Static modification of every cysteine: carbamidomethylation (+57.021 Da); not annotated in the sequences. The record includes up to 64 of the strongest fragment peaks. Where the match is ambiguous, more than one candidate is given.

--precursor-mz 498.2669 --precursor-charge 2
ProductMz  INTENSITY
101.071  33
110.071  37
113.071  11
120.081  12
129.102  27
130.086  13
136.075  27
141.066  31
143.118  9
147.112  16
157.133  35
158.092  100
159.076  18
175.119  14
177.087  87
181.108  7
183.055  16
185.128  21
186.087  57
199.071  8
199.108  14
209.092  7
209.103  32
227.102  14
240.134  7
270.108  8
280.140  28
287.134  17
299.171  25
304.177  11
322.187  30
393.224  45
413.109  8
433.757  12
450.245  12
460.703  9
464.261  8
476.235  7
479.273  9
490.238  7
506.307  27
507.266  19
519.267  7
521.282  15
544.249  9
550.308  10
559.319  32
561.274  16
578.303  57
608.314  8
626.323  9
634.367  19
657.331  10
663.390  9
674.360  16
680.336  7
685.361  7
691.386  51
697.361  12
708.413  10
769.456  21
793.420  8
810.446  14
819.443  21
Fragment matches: 177.087 (y2 +SA); 626.323 (y6); 697.361 (y7 +A); 810.446 (y8 +L); 186.087 (b2 +NA); 299.171 (b3 +L); 507.266 (b5 +AH); 578.303 (b6 +A); 691.386 (b7 +L); 819.443 (b8 +Q); 159.076 (y2-H2O); 287.134 (y3-H2O); 608.314 (y6-H2O); 680.336 (y7-NH3); 793.420 (y8-NH3); 490.238 (b5-NH3); 561.274 (b6-NH3); 674.360 (b7-NH3); 158.092 (a2); 479.273 (a5); 550.308 (a6); 663.390 (a7); 157.133 (int AL-CO); 181.108 (int AH-CO); 185.128 (int AL); 209.103 (int AH); 280.140 (int AHA); 322.187 (int LAH); 393.224 (int ALAH); 450.245 (int HALQ); 101.071 (Imm-Q); 110.071 (Imm-H)
Peptide matches:
1. NALAHALQSA | 0.99
Modified residues: none | Elemental formula: C42H70N14O14 | Monoisotopic mass: 994.5196 Da | Precursor mass error: -0.3 ppm | Backbone bonds with an ion: 7 of 9 | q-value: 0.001 | Precursor neutral mass: 994.519 Da | Order not shown by the fragments: N1-A2, S9-A10

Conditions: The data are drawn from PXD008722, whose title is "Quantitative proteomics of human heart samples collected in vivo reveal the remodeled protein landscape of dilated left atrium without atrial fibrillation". The sample material stems from Homo sapiens. The proteins were cleaved with trypsin. Instrument used: Q Exactive. Fragmentation used: HCD.